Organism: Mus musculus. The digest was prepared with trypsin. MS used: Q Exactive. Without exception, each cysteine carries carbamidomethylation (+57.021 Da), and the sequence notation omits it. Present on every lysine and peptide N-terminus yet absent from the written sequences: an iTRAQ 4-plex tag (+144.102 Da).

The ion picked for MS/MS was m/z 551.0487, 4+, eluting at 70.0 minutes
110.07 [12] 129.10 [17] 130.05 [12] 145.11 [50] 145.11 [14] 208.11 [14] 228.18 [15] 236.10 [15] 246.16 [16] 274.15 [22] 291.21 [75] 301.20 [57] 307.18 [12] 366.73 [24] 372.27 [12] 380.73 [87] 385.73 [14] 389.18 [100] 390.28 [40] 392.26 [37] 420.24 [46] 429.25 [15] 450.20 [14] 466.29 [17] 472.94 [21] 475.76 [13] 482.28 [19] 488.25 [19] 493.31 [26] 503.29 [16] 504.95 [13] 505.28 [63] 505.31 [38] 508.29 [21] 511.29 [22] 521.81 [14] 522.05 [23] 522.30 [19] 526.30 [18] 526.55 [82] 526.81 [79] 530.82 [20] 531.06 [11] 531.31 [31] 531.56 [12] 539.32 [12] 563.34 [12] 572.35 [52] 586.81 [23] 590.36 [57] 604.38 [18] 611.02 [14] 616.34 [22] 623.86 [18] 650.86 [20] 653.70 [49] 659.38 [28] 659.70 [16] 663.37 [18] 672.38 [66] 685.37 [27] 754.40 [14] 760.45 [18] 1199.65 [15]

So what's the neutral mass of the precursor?
First m/z − 1.00728, then × 4: 2200.166 Da.

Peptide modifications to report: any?
Yes, report phosphorylation on S9.

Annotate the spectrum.
| m/z | ion |
|---|---|
| 291.21 | y(1) |
| 392.26 | y(2) |
| 493.31 | y(3) |
| 590.36 | y(4) |
| 274.15 | b(1) |
| 389.18 | b(2) |
| 488.25 | b(3) |
| 760.45 | b(4) |
| 380.73 | b(4) 2+ |
| 429.25 | b(5) 2+ |
| 586.81 | b(7) 2+ |
| 482.28 | b(8) 3+ |
| 572.35 | y(4)-H2O |
| 659.38 | y(5)-H3PO4 |
| 466.29 | y(6)-H3PO4 2+ |
| 530.82 | y(7)-H3PO4 2+ |
| 623.86 | y(8)-H3PO4 2+ |
| 672.38 | y(9)-H3PO4 2+ |
| 246.16 | a(1) |
| 526.55 | precursor-H3PO4 4+ |
| 372.27 | internal VK |
| 685.37 | internal KPWE |
| 145.11 | tag ion |
| 526.81 | precursor-H3PO4 4+ iso1 |

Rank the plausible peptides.
EDVKPWEKS[Phospho]PTTK (0.99)

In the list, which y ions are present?
y1, y2, y3 and y4.

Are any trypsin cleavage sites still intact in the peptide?
Count: 1. Location: after K8.

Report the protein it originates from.
Inhibitor of Bruton tyrosine kinase (Ibtk, Q6ZPR6), residues 1076 to 1088.

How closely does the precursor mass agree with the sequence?
The calculated m/z equals 551.0480; accordingly, the error equals +1.3 ppm.